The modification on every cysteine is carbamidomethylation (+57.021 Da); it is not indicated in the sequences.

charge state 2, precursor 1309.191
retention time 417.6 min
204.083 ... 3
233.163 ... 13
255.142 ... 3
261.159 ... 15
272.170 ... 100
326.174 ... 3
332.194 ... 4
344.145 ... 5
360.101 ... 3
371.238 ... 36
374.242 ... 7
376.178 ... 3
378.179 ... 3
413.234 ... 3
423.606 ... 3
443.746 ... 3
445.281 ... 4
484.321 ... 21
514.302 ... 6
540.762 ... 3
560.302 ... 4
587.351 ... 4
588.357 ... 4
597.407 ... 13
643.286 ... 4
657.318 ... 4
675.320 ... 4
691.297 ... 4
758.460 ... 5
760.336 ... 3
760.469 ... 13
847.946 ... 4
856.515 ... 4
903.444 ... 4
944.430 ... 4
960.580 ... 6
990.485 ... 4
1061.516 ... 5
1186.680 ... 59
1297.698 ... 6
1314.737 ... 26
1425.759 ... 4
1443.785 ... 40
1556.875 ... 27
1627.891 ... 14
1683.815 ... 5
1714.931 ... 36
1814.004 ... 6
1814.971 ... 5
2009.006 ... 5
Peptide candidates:
  FLLADDEVSALEQPESLYLLVPR (99%)
Modified residues: none
Explained intensity: 84%
Backbone bonds with an ion: 17 of 22
Source protein: Autophagy protein 5 (TRIADDRAFT_53173, B3RNI0)
Protein positions: 21-43
Order not shown by the fragments: F1-L2, D6-E7, P14-E15, S16-L17, P22-R23
Assignments: [(233.16, "a2+"), (255.14, "y2-NH3+"), (261.16, "b2+"), (272.17, "y2+"), (344.15, "DEV internal"), (360.10, "DDE internal"), (371.24, "y3+"), (374.24, "b3+"), (445.28, "b4+"), (484.32, "y4+"), (560.30, "b5+"), (597.41, "y5+"), (657.32, "b6-H2O+"), (760.47, "y6+"), (903.44, "b8+"), (960.58, "y8+"), (990.49, "b9+"), (1061.52, "b10+"), (1186.68, "y10+"), (1297.70, "y11-NH3+"), (1314.74, "y11+"), (1425.76, "y12-H2O+"), (1443.79, "y12+"), (1556.88, "y13+"), (1627.89, "y14+"), (1714.93, "y15+"), (1814.00, "y16+")]

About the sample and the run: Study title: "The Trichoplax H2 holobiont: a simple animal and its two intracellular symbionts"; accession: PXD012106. Biological source: Trichoplax sp. H2. Sample details: material: whole animals. The proteins had been digested by trypsin. Spectra were recorded on Q Exactive using HCD fragmentation.